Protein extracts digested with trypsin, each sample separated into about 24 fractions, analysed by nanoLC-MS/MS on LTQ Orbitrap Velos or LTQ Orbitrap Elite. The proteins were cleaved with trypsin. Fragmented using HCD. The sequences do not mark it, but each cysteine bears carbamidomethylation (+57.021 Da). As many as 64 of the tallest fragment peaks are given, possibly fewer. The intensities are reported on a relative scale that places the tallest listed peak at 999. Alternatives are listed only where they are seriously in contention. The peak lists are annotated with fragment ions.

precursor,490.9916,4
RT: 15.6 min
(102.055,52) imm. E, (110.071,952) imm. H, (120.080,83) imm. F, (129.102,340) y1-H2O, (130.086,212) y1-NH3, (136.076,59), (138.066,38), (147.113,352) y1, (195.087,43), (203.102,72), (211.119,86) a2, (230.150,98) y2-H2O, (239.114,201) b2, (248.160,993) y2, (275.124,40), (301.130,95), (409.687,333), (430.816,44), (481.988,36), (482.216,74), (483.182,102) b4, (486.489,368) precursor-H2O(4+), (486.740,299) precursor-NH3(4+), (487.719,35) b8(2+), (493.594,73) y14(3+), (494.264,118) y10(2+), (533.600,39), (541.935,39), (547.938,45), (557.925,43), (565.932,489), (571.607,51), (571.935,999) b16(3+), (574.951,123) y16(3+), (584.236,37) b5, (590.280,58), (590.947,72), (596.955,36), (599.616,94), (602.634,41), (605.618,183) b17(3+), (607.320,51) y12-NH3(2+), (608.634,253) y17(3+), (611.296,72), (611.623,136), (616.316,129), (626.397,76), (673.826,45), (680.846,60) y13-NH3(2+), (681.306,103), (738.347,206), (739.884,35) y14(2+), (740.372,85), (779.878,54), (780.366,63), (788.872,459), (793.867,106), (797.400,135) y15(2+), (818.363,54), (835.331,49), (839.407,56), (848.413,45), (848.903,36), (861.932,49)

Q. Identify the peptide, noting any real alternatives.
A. HTEN[Deamidated]TFSRPGGRASVDTK
Chance of being right: 99%

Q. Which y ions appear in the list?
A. y1, y2, y10, y14, y15, y16 and y17.

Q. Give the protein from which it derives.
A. Caldesmon (CALD1, Q05682), residues 505 to 522.

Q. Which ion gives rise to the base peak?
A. The signal at m/z 571.935 is annotated b16(3+): the first 16 residues (HTENTFSRPGGRASVD), charge 3+.